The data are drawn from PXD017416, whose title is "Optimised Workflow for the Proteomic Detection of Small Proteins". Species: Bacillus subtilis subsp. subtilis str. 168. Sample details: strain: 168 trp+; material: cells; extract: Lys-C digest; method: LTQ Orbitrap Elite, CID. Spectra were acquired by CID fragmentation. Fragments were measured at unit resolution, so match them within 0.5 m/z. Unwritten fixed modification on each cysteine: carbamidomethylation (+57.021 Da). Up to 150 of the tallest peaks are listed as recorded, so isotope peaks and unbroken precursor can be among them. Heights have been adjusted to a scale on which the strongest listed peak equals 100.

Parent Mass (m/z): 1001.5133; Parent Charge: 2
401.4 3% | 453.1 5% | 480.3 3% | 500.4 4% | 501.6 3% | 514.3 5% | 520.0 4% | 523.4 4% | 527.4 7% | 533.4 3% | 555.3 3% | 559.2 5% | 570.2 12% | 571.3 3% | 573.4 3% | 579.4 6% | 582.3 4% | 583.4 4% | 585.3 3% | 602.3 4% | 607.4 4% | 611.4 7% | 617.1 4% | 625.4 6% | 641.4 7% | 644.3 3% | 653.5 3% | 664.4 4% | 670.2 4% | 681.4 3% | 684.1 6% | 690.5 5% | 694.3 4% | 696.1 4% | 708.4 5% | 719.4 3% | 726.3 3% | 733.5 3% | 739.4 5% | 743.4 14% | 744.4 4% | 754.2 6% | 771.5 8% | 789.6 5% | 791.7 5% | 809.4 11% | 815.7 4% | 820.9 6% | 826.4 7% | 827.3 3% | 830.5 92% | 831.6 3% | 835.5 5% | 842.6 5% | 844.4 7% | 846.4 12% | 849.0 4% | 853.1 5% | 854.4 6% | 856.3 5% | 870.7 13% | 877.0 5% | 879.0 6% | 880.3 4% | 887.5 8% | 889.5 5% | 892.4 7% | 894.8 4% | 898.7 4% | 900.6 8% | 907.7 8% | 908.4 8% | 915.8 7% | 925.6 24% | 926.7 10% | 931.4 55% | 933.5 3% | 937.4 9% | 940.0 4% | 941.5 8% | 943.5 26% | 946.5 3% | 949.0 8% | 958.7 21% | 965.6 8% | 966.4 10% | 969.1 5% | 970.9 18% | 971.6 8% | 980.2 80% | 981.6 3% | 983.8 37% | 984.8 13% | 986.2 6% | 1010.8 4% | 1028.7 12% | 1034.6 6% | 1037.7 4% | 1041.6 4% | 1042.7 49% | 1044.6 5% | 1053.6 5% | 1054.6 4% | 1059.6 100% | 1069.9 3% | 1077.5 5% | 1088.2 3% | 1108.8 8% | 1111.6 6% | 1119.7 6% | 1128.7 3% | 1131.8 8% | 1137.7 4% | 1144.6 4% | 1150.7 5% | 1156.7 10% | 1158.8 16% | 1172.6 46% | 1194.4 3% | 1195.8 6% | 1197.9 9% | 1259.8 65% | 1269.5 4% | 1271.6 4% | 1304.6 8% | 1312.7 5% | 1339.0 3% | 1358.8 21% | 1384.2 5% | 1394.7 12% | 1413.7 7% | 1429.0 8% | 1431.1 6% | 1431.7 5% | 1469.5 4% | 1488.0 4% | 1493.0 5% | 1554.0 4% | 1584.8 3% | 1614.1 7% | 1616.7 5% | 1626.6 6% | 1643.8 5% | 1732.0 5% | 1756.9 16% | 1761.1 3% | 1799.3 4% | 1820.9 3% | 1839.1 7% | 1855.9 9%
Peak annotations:
733.5,y7
830.5,y8
931.4,y9
1059.6,y10
1158.8,y11
1259.8,y12
1358.8,y13
809.4,y15^2
1732.0,y16
644.3,b5
743.4,b6
844.4,b7
943.5,b8
1172.6,b10
1643.8,b15
1756.9,b16
1855.9,b17
602.3,y5-NH3
1041.6,y10-H2O
826.4,b7-H2O
925.6,b8-H2O
1053.6,b9-H2O
827.3,b7-H2O isotope
831.6,y8 isotope
926.7,b8-H2O isotope
Top hit: [Carbamyl]-KVDEEVTVQTPGGEMLVK
Probability correct: 45%
Not ruled out: K[Carbamyl]VDEEVTVQTPGGEMLVK [25%]
Positional isomers that this scan does not fully resolve.
Precursor neutral mass: 2001.012 Da